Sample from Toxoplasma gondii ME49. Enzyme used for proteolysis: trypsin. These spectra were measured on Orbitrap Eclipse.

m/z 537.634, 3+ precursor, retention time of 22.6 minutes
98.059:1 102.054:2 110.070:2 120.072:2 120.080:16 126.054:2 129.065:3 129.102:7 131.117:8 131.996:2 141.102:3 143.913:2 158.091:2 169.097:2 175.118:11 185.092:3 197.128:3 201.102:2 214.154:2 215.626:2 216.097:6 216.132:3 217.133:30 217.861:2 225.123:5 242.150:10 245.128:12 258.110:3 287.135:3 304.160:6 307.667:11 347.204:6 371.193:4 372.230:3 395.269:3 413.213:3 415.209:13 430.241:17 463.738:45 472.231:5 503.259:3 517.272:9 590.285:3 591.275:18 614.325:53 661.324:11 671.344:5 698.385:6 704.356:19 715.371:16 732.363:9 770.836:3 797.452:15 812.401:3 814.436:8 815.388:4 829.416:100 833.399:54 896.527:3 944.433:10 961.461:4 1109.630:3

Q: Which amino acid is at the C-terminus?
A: R (arginine).

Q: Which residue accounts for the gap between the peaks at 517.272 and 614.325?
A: They sit 97.053 apart, and that matches proline (P) (residue mass 97.053).

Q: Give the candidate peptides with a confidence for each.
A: TNASKPVVVTPSPSAR (almost certain)

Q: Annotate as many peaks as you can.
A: y1 (175.118), y4 (430.241), y4^2 (215.626), y5 (517.272), y6 (614.325), y6^2 (307.667), y7 (715.371), y8 (814.436), y11 (1109.630), b2 (216.097), b3 (287.135), b7 (698.385), b8 (797.452), b9 (896.527), y1-NH3 (158.091), y4-NH3 (413.213)
Probably mixed in: LQELEDTAR [z=2] - b2 (242.150), y3 (347.204), b3 (371.193), y5 (591.275), y6 (704.356), y7 (833.399), y8 (961.461)